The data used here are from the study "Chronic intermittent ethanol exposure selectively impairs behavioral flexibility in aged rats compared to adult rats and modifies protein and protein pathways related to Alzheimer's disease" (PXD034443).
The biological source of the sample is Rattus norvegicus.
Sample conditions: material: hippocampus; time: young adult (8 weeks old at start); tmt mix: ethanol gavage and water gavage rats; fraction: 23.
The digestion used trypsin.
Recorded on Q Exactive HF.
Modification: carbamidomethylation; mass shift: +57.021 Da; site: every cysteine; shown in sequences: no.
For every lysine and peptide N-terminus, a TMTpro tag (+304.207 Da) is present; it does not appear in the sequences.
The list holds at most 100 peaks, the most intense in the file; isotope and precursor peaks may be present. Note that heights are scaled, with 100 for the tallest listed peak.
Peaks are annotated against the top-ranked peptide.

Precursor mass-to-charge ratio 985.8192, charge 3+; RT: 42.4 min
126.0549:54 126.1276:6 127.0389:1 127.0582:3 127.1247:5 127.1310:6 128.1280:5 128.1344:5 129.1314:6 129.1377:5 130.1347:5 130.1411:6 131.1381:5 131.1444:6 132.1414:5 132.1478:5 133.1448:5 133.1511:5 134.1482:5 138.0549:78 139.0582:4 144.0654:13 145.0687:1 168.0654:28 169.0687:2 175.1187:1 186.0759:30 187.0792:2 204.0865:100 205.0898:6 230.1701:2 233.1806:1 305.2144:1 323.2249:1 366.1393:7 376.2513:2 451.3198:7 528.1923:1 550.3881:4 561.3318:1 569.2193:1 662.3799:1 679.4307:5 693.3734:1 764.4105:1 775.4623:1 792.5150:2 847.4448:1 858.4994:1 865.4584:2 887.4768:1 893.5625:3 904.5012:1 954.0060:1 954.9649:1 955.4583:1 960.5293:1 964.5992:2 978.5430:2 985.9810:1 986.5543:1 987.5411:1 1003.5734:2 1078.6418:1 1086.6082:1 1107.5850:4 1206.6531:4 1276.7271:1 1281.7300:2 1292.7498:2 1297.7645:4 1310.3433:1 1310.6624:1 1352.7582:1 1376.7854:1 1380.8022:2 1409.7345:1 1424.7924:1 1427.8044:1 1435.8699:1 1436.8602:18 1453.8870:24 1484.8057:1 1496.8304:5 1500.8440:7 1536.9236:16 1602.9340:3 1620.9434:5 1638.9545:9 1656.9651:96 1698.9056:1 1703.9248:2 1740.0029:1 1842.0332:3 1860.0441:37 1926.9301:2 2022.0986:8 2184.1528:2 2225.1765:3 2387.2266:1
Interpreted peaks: 451.3198 y1, 550.3881 y2, 679.4307 y3, 792.5150 y4, 893.5625 y5, 964.5992 y6, 1078.6418 y7, 376.2513 b1, 904.5012 b6, 1003.5734 b7, 138.0549 oxonium HexNAc fragment, 144.0654 oxonium HexNAc fragment, 168.0654 oxonium HexNAc-2H2O, 186.0759 oxonium HexNAc-H2O, 204.0865 oxonium HexNAc, 366.1393 oxonium HexHexNAc, 1453.8870 Y0, 1656.9651 Y1, 1860.0441 Y2, 2022.0986 Y3, 2184.1528 Y4, 305.2144 intact tag, 126.1276 tag reporter, 127.1247 tag reporter, 127.1310 tag reporter, 128.1280 tag reporter, 128.1344 tag reporter, 129.1314 tag reporter, 129.1377 tag reporter, 130.1347 tag reporter, 130.1411 tag reporter, 131.1381 tag reporter, 131.1444 tag reporter, 132.1414 tag reporter, 132.1478 tag reporter, 133.1448 tag reporter, 133.1511 tag reporter, 134.1482 tag reporter, 139.0582 oxonium HexNAc fragment M+1, 145.0687 oxonium HexNAc fragment M+1, 169.0687 oxonium HexNAc-2H2O M+1, 187.0792 oxonium HexNAc-H2O M+1, 205.0898 oxonium HexNAc M+1
Candidate sequences:
  AN(+1501.56)ATIEVK, 0.90
Modified residues: an N-glycan of composition HexNAc5Hex3 on N2 | Theoretical neutral mass: 2954.4351 Da | Precursor error: +0.2 ppm | Intensity explained: 75% | Bond coverage: 7 of 7 | Species: Rattus norvegicus | Order taken from the database: none